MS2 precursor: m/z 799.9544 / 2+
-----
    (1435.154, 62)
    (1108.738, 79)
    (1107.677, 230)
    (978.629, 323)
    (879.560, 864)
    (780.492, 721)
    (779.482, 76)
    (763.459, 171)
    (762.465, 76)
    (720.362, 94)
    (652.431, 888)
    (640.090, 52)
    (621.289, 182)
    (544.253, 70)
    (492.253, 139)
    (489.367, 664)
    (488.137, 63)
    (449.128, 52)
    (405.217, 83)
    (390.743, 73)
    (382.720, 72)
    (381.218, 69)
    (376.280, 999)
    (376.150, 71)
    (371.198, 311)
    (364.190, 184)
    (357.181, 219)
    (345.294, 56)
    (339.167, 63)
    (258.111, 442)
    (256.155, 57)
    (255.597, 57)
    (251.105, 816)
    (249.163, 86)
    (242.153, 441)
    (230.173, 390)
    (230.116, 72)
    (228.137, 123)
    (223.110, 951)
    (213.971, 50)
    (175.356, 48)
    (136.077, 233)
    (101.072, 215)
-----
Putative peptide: SYIQEVVQYIK(+229.16)
How sure: 99%
Competing matches: n/a
Error: +1.5 ppm; Measured neutral mass: 1597.894 Da
Peak annotations:
101.072 immonium Q
136.077 immonium Y
223.110 a2
228.137 int(VQ)
230.116 int(QE-CO)
230.173 cleaved tag
242.153 int(IQ)
251.105 b2
258.111 int(QE)
357.181 int(QEV)
364.190 b3
371.198 int(IQE)
376.280 y1
405.217 int(YIQ)
489.367 y2
492.253 b4
621.289 b5
652.431 y3
720.362 b6
763.459 y4-NH3
780.492 y4
879.560 y5
978.629 y6
1107.677 y7

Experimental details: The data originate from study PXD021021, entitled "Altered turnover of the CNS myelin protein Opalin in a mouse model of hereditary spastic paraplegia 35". Taxon: Mus musculus. Experimental condition: material: brain myelin; mixed conditions: wild type and FA2H knockout at 6, 13 and 17 months. Proteins were cut into peptides with trypsin. Instrument used: LTQ Orbitrap Velos. Processing: isotope clusters collapsed and converted to charge 1; other peaks left as measured.